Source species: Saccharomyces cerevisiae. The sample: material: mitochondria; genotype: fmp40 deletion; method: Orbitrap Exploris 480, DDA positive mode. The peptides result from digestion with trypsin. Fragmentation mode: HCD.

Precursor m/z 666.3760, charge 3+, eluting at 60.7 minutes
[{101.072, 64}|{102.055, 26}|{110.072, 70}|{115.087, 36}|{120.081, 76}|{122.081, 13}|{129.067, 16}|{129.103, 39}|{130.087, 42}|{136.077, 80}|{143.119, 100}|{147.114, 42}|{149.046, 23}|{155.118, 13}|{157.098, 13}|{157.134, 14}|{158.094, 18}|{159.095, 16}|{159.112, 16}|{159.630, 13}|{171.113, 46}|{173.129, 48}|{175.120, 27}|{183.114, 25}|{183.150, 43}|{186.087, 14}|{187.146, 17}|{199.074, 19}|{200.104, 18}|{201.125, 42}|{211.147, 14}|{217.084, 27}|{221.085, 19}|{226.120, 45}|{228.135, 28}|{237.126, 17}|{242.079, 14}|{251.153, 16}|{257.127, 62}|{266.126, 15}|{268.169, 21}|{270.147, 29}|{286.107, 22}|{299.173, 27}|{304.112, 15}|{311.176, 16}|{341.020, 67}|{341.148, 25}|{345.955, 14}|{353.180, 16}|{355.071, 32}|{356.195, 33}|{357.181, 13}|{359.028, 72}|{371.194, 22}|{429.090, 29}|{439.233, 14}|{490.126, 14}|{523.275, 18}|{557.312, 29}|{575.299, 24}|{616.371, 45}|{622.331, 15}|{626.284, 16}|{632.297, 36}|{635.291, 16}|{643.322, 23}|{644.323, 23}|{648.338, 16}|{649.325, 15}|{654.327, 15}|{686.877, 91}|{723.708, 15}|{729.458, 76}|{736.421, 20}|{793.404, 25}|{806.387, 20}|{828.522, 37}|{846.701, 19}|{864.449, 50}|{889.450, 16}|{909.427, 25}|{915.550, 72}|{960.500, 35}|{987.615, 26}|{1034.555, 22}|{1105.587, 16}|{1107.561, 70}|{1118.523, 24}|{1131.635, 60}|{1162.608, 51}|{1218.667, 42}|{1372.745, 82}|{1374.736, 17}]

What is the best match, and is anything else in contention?
GIVGAQVPLGAGLAFAHQYK
Certainty: high, 99%

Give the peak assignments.
imm(Q) (101.072), imm(H) (110.072), imm(F) (120.081), y1-H2O (129.103), y1-NH3 (130.087), imm(Y) (136.077), a2 (143.119), y1 (147.114), b2 (171.113), int GAG (186.087), int VGA (228.135), int GAQ (257.127), int PLG (268.169), int AQV (299.173), int VGAQ (356.195), y4 (575.299), y13²⁺ (686.877), y14²⁺ (736.421), y6 (793.404), y7 (864.449), y8-NH3 (960.500), y9 (1034.555), y10 (1105.587), y11 (1162.608), y13 (1372.745)